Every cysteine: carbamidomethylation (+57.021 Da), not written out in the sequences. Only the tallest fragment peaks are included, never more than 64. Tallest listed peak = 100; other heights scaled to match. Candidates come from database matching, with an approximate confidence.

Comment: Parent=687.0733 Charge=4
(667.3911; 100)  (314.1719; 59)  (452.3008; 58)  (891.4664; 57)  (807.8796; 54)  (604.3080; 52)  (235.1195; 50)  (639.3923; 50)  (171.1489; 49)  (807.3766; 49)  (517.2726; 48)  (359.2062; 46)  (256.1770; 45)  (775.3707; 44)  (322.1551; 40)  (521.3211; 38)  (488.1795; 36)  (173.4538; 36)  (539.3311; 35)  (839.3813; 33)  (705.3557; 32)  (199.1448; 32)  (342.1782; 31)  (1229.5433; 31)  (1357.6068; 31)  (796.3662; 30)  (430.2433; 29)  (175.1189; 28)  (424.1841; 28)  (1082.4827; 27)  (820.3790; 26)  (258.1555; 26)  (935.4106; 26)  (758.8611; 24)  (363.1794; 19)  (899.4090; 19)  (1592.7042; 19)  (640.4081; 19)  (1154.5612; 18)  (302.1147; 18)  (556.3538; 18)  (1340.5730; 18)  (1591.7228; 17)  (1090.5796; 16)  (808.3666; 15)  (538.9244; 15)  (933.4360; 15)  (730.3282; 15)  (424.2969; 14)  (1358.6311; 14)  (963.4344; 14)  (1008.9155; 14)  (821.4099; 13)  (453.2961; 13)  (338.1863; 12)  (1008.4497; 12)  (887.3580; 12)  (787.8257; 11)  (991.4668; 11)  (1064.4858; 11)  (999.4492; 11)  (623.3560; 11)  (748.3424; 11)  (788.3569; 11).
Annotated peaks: 175.1189 y1 | 359.2062 y3 | 430.2433 y4 | 517.2726 y5 | 604.3080 y6 | 705.3557 y7 | 820.3790 y8 | 935.4106 y9 | 1082.4827 y10 | 1229.5433 y11 | 1357.6068 y12 | 1591.7228 y14 | 796.3662 y14^2 | 256.1770 b2 | 452.3008 b4 | 539.3311 b5 | 667.3911 b6 | 1154.5612 b11 | 758.8611 b14^2 | 342.1782 y3-NH3 | 1340.5730 y12-NH3 | 521.3211 b5-H2O | 639.3923 a6 | 235.1195 int(PH) | 363.1794 int(PHQ) | 488.1795 int(PGM[Oxidation]AD)
Match: RVPVSQPGM[Oxidation]ADPHQFFDDTSSAPSR
Confidence: secure
Molecular formula: C117H177N35O40S
Monoisotopic mass: 2744.2613 Da
Error: +1.0 ppm
Bonds covered: 16 of 24
Source protein: Protein YIF1B (Yif1b, Q9CX30)
Species: Mus musculus
Precursor neutral mass: 2744.264 Da

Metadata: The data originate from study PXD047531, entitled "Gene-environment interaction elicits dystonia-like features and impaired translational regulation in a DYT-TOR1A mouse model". The analysed material came from Mus musculus. Recorded for this sample: material: cerebral cortex; treatment: naive (no nerve injury); fraction: 5. Enzyme: trypsin. Acquired on Orbitrap Fusion with HCD.